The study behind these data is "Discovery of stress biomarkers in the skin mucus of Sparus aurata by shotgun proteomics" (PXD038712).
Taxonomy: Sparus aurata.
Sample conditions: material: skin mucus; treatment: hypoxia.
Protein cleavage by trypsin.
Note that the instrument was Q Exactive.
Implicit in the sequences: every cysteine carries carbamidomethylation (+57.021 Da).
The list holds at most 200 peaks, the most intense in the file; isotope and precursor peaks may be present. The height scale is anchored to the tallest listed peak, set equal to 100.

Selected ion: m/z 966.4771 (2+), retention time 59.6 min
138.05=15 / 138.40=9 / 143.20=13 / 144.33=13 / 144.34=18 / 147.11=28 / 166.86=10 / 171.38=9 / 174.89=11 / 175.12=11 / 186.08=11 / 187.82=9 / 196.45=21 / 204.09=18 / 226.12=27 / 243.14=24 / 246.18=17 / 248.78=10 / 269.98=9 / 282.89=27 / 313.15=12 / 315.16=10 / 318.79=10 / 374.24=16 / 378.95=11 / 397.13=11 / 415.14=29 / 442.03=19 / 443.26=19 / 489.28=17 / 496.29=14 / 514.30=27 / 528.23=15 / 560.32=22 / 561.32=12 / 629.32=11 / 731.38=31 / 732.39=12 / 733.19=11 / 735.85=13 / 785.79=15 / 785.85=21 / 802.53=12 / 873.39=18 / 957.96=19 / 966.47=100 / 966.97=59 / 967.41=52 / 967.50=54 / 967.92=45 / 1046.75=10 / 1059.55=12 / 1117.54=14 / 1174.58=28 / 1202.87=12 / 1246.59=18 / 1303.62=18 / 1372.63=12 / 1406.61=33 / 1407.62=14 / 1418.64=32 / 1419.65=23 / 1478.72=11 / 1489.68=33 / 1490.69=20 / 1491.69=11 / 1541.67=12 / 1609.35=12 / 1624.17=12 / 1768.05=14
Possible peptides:
  LSNKADEDQSLGNWQVK [0.99]
Modifications: none | Chemical formula: C82H130N24O30 | Intensity explained: 45% | Bond coverage: 11 of 16 | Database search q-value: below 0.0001 | Organism: Sparus aurata | Order not fixed by the main ion series: L1-N3, Q9-L11, G12-N13
Peak assignments: 147.11 = y1; 246.18 = y2; 374.24 = y3; 560.32 = y4; 731.38 = y6; 1059.55 = y9; 1174.58 = y10; 1303.62 = y11; 1418.64 = y12; 1489.68 = y13; 315.16 = b3; 443.26 = b4; 514.30 = b5; 629.32 = b6; 873.39 = b8; 1372.63 = b13; 496.29 = b5-H2O; 1541.67 = b14-NH3; 957.96 = parent-NH3^2; 966.47 = parent^2; 561.32 = y4 iso1; 732.39 = y6 iso1; 966.97 = parent^2 iso1; 1419.65 = y12 iso1; 1490.69 = y13 iso1; 1491.69 = y13 iso2